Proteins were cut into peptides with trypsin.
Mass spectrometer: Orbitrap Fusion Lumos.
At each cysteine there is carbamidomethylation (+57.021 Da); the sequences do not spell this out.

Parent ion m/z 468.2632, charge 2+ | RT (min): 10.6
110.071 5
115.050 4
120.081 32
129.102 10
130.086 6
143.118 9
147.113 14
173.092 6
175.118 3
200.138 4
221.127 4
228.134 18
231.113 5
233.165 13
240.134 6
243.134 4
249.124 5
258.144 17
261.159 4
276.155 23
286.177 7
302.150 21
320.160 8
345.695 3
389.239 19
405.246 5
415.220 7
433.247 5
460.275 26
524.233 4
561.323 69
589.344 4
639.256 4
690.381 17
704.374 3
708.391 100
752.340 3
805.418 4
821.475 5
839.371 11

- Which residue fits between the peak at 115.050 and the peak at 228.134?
  That is a gap of 113.084, so it matches leucine or isoleucine (L/I) (residue mass 113.084).

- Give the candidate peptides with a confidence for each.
  GGLFTALEK
Posterior probability: 0.99

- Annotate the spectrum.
  147.113: y1 | 276.155: y2 | 389.239: y3 | 460.275: y4 | 561.323: y5 | 708.391: y6 | 821.475: y7 | 115.050: b2 | 228.134: b3 | 129.102: y1-H2O | 130.086: y1-NH3 | 258.144: y2-H2O | 690.381: y6-H2O | 345.695: y6-H2O 2+ | 200.138: a3 | 173.092: internal-TA | 221.127: internal-FT-CO | 231.113: internal-FT-H2O | 233.165: internal-LF-CO | 243.134: internal-LE | 249.124: internal-FT | 261.159: internal-LF | 286.177: internal-TAL | 302.150: internal-FTA-H2O | 320.160: internal-FTA | 415.220: internal-TALE | 120.081: immonium F

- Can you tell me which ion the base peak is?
  The ion at m/z 708.391 is y6, corresponding to the last 6 residues (FTALEK), charge 1+.